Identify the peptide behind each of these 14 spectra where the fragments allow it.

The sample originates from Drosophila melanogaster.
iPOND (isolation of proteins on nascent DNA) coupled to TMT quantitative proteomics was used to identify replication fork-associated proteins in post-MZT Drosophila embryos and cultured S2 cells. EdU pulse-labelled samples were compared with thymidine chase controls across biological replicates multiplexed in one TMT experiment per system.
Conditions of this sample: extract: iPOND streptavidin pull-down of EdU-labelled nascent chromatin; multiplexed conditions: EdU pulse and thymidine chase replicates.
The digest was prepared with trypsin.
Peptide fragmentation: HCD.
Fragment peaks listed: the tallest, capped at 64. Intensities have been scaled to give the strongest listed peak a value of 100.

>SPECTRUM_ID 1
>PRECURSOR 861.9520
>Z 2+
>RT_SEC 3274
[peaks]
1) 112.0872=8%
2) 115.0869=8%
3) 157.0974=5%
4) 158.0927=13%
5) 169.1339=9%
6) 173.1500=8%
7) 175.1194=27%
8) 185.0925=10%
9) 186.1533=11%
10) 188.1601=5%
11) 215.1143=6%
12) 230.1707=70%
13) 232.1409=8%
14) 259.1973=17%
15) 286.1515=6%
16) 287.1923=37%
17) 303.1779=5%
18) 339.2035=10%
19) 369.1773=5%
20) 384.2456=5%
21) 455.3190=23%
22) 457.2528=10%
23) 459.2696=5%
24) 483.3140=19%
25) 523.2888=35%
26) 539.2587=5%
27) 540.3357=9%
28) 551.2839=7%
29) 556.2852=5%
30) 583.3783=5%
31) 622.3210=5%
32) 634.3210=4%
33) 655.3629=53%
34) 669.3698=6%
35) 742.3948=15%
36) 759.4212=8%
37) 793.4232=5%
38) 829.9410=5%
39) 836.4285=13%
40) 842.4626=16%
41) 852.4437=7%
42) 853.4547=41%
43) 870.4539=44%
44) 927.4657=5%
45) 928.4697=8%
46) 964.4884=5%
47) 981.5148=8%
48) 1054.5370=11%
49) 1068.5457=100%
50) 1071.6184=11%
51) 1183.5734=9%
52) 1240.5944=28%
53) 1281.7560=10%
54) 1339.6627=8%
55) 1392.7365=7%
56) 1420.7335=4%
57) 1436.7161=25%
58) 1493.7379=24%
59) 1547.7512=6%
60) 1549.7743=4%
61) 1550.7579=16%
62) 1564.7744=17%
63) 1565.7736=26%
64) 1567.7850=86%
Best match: no peptide assigned
Observed mass: 1721.889 Da

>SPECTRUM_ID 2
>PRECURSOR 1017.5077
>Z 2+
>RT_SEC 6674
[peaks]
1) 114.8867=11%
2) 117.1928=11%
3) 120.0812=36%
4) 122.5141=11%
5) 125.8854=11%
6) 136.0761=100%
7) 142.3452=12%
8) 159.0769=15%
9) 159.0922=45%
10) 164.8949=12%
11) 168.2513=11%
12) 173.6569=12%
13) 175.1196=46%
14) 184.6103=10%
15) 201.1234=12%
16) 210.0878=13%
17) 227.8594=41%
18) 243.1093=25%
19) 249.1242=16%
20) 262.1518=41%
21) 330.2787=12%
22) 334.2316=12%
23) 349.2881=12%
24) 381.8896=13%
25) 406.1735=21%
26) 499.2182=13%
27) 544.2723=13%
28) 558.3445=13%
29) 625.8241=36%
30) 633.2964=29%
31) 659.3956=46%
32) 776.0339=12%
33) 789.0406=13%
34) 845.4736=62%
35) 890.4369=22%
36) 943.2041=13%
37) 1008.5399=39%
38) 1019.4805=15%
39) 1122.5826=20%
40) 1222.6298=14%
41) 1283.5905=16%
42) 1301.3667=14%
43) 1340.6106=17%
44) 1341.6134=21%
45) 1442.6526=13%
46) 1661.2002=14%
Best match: not identified
Observed mass: 2033.001 Da

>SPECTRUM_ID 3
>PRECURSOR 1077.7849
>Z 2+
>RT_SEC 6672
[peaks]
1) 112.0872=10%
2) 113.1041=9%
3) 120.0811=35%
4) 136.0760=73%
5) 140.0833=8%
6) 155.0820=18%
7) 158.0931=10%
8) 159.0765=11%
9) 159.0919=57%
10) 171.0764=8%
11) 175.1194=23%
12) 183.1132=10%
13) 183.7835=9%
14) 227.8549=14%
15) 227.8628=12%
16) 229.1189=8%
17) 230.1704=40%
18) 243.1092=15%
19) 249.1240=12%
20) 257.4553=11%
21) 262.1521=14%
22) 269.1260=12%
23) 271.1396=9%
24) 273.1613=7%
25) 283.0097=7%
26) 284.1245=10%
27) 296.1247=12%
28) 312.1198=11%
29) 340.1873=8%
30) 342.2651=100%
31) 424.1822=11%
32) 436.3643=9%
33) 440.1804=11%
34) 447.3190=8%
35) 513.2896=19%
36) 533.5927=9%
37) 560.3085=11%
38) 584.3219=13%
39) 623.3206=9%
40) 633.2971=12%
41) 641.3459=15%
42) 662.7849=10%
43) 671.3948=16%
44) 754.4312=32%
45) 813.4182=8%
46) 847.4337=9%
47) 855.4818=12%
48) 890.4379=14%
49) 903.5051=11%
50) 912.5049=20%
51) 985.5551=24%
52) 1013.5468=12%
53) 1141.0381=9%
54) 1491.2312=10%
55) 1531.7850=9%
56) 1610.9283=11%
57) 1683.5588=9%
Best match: unassigned
Observed mass: 2153.555 Da

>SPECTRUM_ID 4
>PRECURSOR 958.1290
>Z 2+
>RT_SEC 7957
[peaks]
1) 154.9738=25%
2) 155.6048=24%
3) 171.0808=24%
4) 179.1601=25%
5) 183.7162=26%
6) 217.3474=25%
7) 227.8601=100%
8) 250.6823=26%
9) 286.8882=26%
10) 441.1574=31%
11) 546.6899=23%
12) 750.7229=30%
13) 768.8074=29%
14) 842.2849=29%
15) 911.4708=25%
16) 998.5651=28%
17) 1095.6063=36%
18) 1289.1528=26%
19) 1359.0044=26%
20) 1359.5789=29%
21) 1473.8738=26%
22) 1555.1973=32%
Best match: no peptide assigned
Observed mass: 1914.243 Da

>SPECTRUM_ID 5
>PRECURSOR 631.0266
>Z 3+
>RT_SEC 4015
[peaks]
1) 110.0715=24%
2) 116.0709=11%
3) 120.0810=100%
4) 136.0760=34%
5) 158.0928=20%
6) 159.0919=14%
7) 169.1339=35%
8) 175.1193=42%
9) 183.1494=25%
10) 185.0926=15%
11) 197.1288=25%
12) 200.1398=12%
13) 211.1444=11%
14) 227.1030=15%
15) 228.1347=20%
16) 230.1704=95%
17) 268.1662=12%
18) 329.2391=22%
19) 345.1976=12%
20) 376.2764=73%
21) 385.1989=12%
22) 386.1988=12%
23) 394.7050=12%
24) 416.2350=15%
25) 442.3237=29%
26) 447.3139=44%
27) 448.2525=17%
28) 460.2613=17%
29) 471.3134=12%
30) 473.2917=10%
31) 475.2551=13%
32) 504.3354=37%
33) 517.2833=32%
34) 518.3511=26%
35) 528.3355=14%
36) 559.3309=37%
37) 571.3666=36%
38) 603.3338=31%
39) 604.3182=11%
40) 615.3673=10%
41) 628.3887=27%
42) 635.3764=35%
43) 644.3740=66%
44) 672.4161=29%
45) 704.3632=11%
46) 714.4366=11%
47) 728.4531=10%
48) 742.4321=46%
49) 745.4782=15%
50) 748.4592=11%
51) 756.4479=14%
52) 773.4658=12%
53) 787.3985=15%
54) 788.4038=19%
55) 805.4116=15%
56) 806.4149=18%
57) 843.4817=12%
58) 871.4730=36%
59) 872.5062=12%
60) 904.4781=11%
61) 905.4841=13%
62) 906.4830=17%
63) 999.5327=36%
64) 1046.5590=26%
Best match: [+229.1629]-ETVITTGDPLMQK[+229.1629]
How sure: secure
Molecular formula: C77[13C]8H145N17[15N]2O26S | Mass error: +2.2 ppm | Observed mass: 1890.058 Da | Residues whose order the peaks leave open: E1-T2, T6-D8
Fragment assignments: [(230.1704, "intact tag"), (376.2764, "y1"), (460.2613, "b2"), (504.3354, "y2"), (559.3309, "b3"), (635.3764, "y3"), (672.4161, "b4"), (748.4592, "y4"), (773.4658, "b5"), (1046.5590, "b8")]

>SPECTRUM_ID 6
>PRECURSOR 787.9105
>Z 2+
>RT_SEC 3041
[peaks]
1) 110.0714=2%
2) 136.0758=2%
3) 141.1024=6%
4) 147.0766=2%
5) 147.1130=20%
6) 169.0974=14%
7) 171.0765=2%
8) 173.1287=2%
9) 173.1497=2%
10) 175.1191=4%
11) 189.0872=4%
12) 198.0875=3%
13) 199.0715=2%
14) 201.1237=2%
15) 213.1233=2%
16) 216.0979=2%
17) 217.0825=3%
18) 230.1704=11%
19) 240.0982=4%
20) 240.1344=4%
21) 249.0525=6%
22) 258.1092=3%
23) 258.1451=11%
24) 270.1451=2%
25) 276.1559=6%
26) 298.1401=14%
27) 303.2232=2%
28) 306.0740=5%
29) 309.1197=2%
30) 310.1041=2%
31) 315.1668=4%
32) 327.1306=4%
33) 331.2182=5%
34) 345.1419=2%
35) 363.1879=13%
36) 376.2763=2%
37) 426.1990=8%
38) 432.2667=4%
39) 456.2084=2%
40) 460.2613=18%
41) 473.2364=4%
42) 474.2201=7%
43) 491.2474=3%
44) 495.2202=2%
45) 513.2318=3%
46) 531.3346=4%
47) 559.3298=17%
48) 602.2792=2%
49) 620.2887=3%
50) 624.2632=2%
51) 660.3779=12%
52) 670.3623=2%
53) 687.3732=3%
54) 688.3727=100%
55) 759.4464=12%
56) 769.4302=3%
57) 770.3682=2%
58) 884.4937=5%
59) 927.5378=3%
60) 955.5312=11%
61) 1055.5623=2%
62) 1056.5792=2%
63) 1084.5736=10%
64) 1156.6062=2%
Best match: unidentified
Observed mass: 1573.806 Da

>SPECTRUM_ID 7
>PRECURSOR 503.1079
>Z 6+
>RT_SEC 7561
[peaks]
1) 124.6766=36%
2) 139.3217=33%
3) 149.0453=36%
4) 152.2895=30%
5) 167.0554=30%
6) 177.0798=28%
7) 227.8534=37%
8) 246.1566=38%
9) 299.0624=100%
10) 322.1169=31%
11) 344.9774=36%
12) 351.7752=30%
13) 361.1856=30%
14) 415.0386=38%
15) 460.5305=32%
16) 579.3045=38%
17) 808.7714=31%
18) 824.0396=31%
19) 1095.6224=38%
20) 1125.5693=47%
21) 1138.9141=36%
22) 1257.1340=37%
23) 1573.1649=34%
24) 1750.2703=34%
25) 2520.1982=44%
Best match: no reliable match
Observed mass: 3012.604 Da

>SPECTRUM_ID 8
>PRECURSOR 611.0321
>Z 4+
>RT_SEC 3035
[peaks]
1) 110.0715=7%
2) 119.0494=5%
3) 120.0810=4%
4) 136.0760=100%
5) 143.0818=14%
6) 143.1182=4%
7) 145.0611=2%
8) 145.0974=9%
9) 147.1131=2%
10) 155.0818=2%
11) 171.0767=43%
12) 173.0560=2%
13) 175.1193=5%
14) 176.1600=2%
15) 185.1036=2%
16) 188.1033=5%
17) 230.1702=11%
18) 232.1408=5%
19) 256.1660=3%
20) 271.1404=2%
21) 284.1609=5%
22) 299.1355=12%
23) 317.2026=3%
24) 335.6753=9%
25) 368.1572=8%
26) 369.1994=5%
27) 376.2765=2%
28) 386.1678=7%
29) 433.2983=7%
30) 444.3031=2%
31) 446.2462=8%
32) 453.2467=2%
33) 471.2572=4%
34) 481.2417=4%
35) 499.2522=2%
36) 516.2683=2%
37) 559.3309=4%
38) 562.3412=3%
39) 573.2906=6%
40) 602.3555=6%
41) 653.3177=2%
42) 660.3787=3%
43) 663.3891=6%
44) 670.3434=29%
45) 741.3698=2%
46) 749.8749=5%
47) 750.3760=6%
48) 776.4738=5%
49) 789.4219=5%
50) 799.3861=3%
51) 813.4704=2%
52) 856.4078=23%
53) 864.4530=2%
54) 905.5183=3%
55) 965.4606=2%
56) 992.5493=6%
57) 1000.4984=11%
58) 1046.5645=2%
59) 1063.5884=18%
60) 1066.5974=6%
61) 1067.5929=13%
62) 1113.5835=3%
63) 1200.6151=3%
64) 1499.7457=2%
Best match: no confident match
Observed mass: 2440.099 Da

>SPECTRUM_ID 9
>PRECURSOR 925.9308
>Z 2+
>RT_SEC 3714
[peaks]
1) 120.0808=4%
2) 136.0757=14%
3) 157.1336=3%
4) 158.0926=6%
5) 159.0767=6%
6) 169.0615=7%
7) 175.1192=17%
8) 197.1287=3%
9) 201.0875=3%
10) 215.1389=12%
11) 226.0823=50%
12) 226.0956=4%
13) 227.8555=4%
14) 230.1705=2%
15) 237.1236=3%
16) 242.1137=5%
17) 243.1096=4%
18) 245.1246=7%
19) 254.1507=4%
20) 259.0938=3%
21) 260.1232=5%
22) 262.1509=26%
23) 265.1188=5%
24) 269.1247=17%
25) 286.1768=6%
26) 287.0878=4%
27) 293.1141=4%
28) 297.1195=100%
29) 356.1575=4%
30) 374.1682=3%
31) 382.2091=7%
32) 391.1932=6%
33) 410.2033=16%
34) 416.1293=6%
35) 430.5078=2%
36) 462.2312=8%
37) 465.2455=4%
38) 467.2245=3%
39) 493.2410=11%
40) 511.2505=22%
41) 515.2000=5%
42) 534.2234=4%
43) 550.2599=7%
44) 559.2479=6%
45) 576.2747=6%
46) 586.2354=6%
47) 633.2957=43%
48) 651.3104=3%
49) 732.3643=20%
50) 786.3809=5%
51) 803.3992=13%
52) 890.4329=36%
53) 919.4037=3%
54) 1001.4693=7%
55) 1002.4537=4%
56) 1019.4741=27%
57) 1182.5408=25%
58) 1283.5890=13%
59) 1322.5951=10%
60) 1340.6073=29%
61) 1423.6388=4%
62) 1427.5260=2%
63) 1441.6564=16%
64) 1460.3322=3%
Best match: unassigned
Observed mass: 1849.847 Da

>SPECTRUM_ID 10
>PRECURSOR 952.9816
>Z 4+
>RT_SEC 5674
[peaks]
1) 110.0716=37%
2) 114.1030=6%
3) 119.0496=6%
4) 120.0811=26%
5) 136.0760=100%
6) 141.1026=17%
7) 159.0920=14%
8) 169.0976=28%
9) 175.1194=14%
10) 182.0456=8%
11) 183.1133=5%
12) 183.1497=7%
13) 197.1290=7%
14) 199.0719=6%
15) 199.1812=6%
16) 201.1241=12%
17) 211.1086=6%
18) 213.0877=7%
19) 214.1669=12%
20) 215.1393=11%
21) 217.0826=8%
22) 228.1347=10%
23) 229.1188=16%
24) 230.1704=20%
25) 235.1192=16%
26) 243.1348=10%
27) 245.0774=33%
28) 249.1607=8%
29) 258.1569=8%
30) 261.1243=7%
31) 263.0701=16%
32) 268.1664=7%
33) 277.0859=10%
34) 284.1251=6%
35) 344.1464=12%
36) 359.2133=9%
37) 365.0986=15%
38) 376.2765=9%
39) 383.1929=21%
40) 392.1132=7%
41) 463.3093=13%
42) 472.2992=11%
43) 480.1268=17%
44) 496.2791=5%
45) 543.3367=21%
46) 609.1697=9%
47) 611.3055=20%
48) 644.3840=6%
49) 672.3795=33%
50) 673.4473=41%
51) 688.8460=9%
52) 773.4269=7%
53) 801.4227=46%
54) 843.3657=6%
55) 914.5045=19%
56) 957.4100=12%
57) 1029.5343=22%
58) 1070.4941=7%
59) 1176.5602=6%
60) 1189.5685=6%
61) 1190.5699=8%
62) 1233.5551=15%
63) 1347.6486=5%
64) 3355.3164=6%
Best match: no reliable match
Observed mass: 3807.897 Da

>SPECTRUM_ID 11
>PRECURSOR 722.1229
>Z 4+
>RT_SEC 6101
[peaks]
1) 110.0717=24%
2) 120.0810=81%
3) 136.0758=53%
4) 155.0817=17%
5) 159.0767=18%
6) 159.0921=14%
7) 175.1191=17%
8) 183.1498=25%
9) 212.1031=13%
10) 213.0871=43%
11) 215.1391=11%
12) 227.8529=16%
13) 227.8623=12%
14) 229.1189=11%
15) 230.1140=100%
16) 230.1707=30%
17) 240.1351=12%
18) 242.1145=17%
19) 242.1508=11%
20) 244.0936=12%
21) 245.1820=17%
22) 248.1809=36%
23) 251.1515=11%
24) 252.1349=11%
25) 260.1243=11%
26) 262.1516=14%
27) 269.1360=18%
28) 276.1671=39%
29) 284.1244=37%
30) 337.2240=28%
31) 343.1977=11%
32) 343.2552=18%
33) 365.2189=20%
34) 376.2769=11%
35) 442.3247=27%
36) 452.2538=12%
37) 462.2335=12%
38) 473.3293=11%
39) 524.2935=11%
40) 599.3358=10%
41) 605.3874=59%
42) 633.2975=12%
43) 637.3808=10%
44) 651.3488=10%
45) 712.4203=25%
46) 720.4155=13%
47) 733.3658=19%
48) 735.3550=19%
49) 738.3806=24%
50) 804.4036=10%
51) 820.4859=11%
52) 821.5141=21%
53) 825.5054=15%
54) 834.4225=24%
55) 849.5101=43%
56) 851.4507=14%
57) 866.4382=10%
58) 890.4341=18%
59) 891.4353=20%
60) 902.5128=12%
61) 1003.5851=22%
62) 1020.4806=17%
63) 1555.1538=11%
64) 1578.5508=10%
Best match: none found
Observed mass: 2884.462 Da

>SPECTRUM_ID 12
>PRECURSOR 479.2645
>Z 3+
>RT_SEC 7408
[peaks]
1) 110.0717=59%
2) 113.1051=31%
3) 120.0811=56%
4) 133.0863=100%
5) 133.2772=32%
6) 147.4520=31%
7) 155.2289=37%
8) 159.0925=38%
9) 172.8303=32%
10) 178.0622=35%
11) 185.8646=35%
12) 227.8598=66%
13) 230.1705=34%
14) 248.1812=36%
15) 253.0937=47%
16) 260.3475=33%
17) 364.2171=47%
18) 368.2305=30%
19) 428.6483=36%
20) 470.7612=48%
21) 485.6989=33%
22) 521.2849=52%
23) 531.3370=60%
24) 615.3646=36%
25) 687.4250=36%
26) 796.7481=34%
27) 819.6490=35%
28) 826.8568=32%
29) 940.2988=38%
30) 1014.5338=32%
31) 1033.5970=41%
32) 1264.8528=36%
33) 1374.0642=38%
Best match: no reliable match
Observed mass: 1434.772 Da

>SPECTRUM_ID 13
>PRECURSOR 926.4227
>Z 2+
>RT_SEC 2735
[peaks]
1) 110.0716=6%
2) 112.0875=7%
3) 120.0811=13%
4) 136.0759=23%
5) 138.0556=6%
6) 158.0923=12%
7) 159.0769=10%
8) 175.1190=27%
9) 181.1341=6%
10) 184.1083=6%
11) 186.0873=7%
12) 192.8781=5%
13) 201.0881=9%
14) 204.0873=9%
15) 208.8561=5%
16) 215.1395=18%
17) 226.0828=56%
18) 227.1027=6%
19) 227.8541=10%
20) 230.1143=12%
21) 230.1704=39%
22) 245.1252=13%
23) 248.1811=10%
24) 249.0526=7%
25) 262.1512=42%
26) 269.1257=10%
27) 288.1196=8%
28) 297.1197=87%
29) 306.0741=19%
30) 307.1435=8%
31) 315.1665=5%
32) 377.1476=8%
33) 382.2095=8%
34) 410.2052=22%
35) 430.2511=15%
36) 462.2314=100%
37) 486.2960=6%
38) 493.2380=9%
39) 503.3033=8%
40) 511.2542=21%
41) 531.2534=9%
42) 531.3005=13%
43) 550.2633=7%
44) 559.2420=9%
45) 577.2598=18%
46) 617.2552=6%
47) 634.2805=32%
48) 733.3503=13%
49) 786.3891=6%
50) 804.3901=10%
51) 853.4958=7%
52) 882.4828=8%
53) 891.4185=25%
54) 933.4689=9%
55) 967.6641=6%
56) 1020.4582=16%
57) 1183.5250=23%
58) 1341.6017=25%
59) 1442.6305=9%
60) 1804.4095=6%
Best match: not identified
Observed mass: 1850.831 Da

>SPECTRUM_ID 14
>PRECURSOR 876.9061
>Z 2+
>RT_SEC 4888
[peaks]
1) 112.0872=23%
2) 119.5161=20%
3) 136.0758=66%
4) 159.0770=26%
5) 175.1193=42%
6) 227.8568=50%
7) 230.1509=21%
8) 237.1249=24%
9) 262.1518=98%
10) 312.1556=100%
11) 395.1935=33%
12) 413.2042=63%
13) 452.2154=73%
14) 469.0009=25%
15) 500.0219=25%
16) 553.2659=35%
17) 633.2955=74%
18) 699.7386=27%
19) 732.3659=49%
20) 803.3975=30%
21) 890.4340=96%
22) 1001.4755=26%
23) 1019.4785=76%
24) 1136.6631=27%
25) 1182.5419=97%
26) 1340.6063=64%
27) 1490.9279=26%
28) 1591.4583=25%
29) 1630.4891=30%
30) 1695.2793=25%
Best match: no reliable match
Observed mass: 1751.798 Da